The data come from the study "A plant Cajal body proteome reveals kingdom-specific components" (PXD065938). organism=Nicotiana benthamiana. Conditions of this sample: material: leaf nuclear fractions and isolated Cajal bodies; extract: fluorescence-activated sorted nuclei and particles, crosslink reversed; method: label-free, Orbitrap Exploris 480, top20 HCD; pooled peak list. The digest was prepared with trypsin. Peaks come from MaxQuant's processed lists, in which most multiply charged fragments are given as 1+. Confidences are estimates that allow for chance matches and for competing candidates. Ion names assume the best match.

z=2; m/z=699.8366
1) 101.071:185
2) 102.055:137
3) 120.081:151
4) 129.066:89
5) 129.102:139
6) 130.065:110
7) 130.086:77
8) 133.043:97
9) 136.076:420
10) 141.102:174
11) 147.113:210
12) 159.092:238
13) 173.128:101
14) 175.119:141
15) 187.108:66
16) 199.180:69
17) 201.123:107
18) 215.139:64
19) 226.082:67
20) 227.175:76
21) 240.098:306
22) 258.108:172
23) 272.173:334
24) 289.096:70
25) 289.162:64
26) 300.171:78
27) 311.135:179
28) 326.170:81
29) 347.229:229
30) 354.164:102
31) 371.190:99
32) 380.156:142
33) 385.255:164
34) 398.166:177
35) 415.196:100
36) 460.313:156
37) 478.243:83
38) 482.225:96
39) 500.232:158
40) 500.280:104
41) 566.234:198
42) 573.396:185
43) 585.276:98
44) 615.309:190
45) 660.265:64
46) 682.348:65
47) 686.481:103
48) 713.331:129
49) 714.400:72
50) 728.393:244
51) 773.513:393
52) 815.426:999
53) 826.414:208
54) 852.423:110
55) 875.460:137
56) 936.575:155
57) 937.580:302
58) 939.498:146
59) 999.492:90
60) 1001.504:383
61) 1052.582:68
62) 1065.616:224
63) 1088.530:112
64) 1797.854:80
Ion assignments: 175.119 is y1 +R | 272.173 is y2 +P | 385.255 is y3 +L | 500.280 is y4 +D | 615.309 is y5 +D | 728.393 is y6 +L | 815.426 is y7 +S | 1001.504 is y8 +W | 1088.530 is y9 +S | 240.098 is b2 +[-17.0265]-QQ | 311.135 is b3 +A | 398.166 is b4 +S | 380.156 is b4-H2O | 566.234 is b5-H2O | 326.170 is int DLP | 101.071 is Q immonium | 159.092 is W immonium
Suggested sequence: [-17.0265]-QQASWSLDDLPR
Confidence: 99%
Elemental formula: C61H91N17O21
Matched intensity: 40%
Bond coverage: 10 of 11
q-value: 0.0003
Observed mass: 1397.659 Da